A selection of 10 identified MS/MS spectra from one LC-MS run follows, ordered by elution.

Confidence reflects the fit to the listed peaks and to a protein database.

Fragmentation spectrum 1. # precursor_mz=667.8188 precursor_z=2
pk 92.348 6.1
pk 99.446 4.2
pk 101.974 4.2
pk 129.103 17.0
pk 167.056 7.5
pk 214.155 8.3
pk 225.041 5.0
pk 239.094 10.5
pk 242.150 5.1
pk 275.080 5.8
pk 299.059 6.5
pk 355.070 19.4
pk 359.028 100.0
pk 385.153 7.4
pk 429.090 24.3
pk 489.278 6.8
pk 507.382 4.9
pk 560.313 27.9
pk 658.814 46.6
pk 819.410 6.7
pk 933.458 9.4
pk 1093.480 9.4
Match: QLC[Carbamidomethyl]NC[Carbamidomethyl]VAGTGVR, very likely
Labelled peaks:
ion	m/z
precursor-H2O++	658.814
y6	560.313
y10	1093.480
y9	933.458
a2	214.155
b3-NH3	385.153
y5	489.278
y8	819.410
b2	242.150

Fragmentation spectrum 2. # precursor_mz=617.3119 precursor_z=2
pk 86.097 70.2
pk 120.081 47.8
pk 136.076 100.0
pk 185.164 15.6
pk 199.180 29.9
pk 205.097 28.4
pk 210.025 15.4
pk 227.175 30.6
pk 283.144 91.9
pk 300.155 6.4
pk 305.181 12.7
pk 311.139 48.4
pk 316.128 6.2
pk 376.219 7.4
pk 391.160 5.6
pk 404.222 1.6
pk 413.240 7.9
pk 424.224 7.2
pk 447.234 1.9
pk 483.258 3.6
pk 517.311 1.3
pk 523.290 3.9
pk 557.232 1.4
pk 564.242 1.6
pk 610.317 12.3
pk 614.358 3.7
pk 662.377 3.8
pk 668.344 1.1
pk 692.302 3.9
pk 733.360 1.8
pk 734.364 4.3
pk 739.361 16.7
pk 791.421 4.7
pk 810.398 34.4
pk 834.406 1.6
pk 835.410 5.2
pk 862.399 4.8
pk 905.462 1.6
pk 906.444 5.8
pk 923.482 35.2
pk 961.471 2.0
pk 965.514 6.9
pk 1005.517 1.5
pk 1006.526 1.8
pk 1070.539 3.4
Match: YFLAESFASAK, near certain
Labelled peaks:
ion	m/z
immonium Y	136.076
a2	283.144
immonium L/I	86.097
b2	311.139
immonium F	120.081
y9	923.482
y8	810.398
y7	739.361
y3	305.181
y6	610.317
y4	376.219
b3	424.224
y5	523.290

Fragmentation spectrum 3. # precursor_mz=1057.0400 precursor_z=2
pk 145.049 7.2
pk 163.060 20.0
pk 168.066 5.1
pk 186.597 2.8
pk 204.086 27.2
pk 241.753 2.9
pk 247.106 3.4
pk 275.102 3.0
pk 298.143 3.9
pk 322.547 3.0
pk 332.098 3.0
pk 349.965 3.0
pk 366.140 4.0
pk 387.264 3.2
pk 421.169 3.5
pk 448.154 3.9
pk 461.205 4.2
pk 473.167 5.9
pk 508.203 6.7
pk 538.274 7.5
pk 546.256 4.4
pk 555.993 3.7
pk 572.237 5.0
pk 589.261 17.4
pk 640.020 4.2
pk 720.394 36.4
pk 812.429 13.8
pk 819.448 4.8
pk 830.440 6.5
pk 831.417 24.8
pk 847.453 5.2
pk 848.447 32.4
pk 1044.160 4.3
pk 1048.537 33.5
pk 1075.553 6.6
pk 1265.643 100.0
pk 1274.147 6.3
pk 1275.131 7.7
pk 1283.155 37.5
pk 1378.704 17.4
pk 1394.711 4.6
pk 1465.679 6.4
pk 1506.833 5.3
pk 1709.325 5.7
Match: QYESVKIPYGEVPAEYLK, very likely
Labelled peaks:
ion	m/z
y11	1265.643
y6	720.394
precursor-NH3++	1048.537
b7	848.447
b7-NH3	831.417
b5-H2O	589.261
y12	1378.704
b4	508.203
b7-H2O	830.440
y13	1506.833
y7	819.448
int. PYGEV	546.256
int. PAEY	461.205
b3	421.169
b2-NH3	275.102

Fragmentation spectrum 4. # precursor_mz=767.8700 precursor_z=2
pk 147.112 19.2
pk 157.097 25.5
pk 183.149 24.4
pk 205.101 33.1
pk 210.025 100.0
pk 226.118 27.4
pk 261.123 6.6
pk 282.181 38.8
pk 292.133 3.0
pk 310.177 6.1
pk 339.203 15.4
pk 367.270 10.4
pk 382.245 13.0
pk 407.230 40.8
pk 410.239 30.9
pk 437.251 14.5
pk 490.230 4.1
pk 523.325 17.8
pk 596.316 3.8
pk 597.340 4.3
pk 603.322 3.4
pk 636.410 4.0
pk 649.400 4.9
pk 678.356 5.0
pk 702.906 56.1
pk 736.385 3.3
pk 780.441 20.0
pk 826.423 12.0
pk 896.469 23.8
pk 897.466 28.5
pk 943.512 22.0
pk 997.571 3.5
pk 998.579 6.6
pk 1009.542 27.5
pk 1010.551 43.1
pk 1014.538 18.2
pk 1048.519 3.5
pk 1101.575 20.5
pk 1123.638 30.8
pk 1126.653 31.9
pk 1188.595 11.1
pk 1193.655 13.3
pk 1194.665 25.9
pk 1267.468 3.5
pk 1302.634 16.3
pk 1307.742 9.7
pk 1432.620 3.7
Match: TMNSSAYMLVYVR, near certain
Labelled peaks:
ion	m/z
a2	205.101
y7	943.512
y9	1101.575
y6	780.441
y8	1014.538
y11	1302.634
y3	437.251
y10	1188.595
y5	649.400
Likely interfering peptide: GAPLAIIAFRDPYK, charge 2, m/z 766.43; its peaks: y1 147.112, b3 226.118, y2 310.177, b4 339.203, y3 407.230, b5 410.239, b6 523.325, y5 678.356, y8 1009.542, y10 1193.655

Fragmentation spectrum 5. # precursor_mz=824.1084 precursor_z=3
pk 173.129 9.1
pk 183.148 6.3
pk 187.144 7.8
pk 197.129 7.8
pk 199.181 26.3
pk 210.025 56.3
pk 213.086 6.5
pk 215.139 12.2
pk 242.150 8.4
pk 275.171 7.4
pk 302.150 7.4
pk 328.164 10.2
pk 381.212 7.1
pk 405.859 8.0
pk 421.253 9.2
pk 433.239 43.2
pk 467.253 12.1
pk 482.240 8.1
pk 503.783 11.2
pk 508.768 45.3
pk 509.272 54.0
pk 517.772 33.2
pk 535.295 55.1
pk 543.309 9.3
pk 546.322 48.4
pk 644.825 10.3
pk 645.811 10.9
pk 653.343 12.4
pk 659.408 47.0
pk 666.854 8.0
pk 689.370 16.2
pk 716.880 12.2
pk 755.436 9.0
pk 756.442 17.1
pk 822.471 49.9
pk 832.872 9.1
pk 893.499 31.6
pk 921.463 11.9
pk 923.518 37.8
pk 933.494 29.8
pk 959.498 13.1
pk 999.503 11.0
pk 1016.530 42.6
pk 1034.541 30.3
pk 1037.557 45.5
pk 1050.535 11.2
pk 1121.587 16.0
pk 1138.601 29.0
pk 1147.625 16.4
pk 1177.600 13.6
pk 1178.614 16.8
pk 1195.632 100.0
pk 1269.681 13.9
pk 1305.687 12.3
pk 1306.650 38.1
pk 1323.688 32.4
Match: ILGHNPGPFTLQGTNTYLLGTGAK, near certain
Labelled peaks:
ion	m/z
y12	1195.632
b5	535.295
b10-H2O++ isotope	509.272
y8	822.471
y6	546.322
y7	659.408
y10	1037.557
b10-H2O++	508.768
y5	433.239
b10-H2O	1016.530
y13-NH3	1306.650
y9	923.518
b10++	517.772
y13	1323.688
b10	1034.541
b9	933.494
y11	1138.601
a2	199.181
y12-NH3	1178.614
b11	1147.625
b7	689.370
y11-NH3	1121.587
y19-H2O++	959.498
y13-H2O++	653.343
y13-H2O	1305.687
int. TL	215.139
b9++	467.253
b4	421.253
int. LQ	242.150
b13++	666.854
int. TL-H2O	197.129
int. TL-CO	187.144
y3	275.171
int. GPF	302.150

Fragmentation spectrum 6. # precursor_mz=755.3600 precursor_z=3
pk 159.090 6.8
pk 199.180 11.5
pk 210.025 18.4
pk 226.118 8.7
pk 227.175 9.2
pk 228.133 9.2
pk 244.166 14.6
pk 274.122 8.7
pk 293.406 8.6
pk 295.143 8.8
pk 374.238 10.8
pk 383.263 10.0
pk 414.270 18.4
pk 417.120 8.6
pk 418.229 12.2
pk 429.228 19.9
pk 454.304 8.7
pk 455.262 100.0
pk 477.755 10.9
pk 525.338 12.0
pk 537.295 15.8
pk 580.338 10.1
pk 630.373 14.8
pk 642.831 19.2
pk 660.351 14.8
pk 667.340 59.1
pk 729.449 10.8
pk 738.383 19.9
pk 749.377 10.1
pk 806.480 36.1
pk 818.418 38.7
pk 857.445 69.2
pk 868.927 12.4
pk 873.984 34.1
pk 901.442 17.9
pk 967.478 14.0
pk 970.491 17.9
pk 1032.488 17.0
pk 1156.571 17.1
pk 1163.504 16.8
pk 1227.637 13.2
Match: VPVAVNYNPFMMYAPDPNPK, very likely
Labelled peaks:
ion	m/z
y4	455.262
b8	857.445
y6	667.340
y7	738.383
y8	901.442
y9	1032.488
y10	1163.504
y2	244.166
precursor-H2O+++	749.377
b6	580.338
y4++	228.133

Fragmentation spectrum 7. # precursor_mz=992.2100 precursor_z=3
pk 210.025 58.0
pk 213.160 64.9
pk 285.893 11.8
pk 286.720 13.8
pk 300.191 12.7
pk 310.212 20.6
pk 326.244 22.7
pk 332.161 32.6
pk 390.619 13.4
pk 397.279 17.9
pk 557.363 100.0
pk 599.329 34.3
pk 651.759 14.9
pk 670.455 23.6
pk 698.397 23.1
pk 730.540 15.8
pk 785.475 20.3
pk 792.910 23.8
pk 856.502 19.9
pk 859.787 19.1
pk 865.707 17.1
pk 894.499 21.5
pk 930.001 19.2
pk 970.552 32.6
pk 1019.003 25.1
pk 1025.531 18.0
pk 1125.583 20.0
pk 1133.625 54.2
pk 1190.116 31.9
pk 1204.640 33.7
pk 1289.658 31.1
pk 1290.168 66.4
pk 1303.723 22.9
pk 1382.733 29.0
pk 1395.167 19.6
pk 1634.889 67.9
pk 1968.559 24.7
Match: VILASLESLDNGKPYAVAYNADLPLSIK, very likely
Labelled peaks:
ion	m/z
y5	557.363
y15	1634.889
y24++ isotope	1290.168
b2	213.160
y10	1133.625
y11	1204.640
int. PYA	332.161
y9	970.552
y24++	1289.658
y6	670.455
y12	1303.723
b3	326.244
y7	785.475
y8	856.502
b4	397.279

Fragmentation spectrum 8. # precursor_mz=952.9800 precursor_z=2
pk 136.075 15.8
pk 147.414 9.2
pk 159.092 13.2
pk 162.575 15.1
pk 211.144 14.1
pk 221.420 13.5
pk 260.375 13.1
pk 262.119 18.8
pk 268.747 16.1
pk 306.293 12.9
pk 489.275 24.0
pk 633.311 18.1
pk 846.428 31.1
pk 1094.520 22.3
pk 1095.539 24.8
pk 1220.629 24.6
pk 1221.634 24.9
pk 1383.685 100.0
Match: GFGFIYFNLIEDATAAR, very likely
Labelled peaks:
ion	m/z
y12	1383.685
y8	846.428
y11 isotope	1221.634
y11	1220.629
y5	489.275
b3	262.119
immonium Y	136.075

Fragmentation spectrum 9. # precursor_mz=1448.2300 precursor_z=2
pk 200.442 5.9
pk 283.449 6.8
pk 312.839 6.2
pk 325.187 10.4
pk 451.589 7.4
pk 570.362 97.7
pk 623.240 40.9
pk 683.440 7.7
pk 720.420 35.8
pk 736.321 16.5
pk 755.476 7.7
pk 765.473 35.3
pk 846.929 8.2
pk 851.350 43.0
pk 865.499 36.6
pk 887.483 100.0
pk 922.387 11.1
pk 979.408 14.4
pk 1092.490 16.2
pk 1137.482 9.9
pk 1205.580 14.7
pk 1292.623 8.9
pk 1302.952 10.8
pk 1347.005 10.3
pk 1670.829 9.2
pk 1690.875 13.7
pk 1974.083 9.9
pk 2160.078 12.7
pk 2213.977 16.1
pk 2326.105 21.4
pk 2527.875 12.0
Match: [Acetyl]-ADQEHIDAGLLSTNFDMIQALPLNVK, very likely
Labelled peaks:
ion	m/z
y5	570.362
b7	851.350
b5	623.240
y8-NH3	865.499
b21	2326.105
b6	736.321
b10	1092.490
b11	1205.580
b9	979.408
y15	1690.875
b8	922.387
int. PLN	325.187
y18	1974.083
b12	1292.623
y6	683.440

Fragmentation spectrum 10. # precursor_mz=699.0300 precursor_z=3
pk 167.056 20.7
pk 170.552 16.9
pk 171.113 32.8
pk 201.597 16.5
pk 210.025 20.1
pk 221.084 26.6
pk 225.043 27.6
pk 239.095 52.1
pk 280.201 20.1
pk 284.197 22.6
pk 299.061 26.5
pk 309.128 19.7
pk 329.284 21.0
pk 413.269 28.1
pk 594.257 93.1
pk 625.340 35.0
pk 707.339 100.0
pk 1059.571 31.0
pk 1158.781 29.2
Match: AVIALVESFEDTILAEC[Carbamidomethyl]SK, very likely
Labelled peaks:
ion	m/z
y6	707.339
y5	594.257
b2	171.113
b10	1059.571
b3	284.197

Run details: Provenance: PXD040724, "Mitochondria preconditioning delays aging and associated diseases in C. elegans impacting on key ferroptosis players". Origin (species): Caenorhabditis elegans. Conditions of this sample: material: whole worms; extract: tryptic digest of worm lysate. Digest: trypsin. The data come from Q Exactive.